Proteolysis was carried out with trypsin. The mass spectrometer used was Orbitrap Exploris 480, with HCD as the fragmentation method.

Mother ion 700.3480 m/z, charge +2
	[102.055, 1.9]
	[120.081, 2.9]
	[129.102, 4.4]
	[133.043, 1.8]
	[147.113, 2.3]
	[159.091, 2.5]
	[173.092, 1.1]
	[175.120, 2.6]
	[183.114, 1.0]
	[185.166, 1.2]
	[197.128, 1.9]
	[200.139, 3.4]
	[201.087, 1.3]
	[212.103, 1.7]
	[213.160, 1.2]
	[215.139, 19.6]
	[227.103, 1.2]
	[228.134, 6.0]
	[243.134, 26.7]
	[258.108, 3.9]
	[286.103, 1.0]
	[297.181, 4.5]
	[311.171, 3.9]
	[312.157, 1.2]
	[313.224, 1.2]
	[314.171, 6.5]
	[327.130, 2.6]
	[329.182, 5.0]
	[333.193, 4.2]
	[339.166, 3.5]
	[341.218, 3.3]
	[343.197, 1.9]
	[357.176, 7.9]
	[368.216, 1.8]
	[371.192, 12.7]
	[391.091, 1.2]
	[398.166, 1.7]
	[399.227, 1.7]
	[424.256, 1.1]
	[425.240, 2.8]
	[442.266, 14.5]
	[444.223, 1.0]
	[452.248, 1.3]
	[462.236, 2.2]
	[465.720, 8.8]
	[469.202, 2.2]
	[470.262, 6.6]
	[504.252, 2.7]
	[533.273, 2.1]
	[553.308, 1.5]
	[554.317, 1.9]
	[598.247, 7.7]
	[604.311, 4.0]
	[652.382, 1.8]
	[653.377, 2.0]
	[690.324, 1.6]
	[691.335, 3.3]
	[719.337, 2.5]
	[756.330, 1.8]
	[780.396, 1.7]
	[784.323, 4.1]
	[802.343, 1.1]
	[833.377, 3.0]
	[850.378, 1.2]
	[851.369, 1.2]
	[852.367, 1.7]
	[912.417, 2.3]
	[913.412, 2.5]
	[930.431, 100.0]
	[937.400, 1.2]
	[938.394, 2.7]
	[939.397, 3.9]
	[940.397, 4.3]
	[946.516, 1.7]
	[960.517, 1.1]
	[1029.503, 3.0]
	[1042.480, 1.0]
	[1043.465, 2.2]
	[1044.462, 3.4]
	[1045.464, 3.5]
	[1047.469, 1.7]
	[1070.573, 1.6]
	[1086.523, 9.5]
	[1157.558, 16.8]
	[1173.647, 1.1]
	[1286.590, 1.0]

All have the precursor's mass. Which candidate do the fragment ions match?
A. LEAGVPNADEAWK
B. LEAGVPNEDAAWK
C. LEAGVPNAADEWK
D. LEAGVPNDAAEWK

Select D (LEAGVPNDAAEWK).

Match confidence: almost certain
Peak identities: 930.43 y8; 243.13 b2; 215.14 a2; 1157.56 y11; 442.27 a5; 371.19 b4; 1086.52 y10; 465.72 y8²⁺; 357.18 EAGV internal; 598.25 PNDAAE internal; 470.26 b5; 314.17 b3; 228.13 AGV internal; 129.10 y1-H2O; 333.19 y2; 604.31 y5; 311.17 VPN internal; 258.11 EAG internal; 691.34 prec-H2O²⁺; 1029.50 y9; 833.38 y7; 327.13 PND internal; 719.34 y6; 913.41 y8-NH3; 159.09 imm. W; 147.11 y1; 912.42 y8-H2O; 469.20 PNDAA internal; 462.24 y3; 533.27 y4; 343.20 a4; 102.06 imm. E; 197.13 VP internal; 212.10 PN internal; 398.17 PNDA internal; 452.25 b5-H2O; 201.09 EA internal; 173.09 EA-CO internal; 1286.59 y12; 444.22 y3-H2O